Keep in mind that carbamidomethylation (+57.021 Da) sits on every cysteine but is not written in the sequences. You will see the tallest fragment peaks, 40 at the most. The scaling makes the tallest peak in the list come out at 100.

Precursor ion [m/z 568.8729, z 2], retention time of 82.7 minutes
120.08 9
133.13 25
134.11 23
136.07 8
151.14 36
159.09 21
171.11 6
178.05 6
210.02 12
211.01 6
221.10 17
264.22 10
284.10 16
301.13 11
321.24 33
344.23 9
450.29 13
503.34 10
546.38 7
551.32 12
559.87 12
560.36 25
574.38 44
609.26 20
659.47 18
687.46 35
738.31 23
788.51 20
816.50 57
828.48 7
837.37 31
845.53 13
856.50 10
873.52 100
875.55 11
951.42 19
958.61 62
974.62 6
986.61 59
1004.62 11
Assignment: R[Label:13C(6)]VLQALEGLK[Label:2H(4)]
Reliability: near certain
Modified residues: a heavy SILAC label on R1 and a SILAC label on K10
Chemical formula: C44[13C]6H87[2H]4N15O14
Error: -0.9 ppm
Cleavages seen: 8 of 9
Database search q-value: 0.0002
Species: Homo sapiens
Peak identities: 133.13 (y1-H2O), 134.11 (y1-NH3), 151.14 (y1), 171.11 (internal GL), 264.22 (y2), 321.24 (y3), 344.23 (b6++), 450.29 (y4), 503.34 (b4), 546.38 (a5), 559.87 (p-H2O++), 560.36 (p-NH3++), 574.38 (b5), 659.47 (a6), 687.46 (b6), 788.51 (a7), 816.50 (b7), 845.53 (a8), 856.50 (b8-NH3), 873.52 (b8), 875.55 (y8), 958.61 (a9), 974.62 (y9), 986.61 (b9)

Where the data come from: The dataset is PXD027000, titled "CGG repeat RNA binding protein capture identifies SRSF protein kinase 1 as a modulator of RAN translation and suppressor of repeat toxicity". This one is from Homo sapiens. Conditions of this sample: strain: HEK293T; material: cells; extract: FLAG pull-down of PP7-tagged RNA. Protein cleavage by trypsin. The mass spectrometer used was Orbitrap Fusion, with HCD as the fragmentation method.